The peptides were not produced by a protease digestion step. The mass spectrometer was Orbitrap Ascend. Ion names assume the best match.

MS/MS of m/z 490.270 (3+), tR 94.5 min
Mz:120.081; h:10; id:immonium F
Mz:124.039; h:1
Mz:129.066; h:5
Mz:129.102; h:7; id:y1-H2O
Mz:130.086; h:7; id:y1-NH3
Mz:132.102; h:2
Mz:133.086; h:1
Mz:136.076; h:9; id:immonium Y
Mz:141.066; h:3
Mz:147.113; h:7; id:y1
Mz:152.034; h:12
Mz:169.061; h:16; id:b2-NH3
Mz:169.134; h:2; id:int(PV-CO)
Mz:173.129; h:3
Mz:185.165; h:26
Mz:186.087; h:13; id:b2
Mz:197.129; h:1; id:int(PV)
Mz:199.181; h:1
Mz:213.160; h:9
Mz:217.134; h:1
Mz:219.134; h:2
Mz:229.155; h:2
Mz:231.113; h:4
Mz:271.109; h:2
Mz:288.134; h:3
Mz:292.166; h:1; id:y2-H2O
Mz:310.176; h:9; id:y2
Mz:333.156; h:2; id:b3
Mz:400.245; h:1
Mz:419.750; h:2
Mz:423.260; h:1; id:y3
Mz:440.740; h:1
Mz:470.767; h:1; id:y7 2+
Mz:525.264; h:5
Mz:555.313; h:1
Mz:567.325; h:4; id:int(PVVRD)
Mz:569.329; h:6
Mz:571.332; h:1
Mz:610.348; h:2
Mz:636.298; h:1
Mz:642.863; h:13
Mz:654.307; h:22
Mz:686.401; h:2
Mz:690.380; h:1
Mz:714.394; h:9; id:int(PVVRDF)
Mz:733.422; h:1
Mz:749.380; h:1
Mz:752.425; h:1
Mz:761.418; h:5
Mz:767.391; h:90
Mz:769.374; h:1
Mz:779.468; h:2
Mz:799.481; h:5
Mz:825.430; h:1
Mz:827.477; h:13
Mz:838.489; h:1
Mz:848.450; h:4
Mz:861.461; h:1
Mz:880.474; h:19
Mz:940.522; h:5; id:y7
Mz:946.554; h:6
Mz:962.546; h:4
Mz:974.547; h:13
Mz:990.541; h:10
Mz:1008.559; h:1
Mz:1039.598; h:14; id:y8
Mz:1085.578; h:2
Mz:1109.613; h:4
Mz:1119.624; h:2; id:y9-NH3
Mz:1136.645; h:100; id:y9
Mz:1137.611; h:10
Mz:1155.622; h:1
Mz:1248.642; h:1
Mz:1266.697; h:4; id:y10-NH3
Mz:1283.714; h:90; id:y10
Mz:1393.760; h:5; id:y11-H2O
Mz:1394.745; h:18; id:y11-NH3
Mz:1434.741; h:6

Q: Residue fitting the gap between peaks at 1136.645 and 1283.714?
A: It works out to 147.069, which fits phenylalanine (F) (residue mass 147.068).

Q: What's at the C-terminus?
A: That is lysine (K).

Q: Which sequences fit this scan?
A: GQFPVVRDFLYK
Reliability: 99%

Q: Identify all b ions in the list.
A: b2 and b3.

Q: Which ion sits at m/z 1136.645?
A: That peak, m/z 1136.645, is y9: the last 9 residues (PVVRDFLYK), charge 1+.

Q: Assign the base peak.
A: m/z 1136.645 is y9: the last 9 residues (PVVRDFLYK), charge 1+.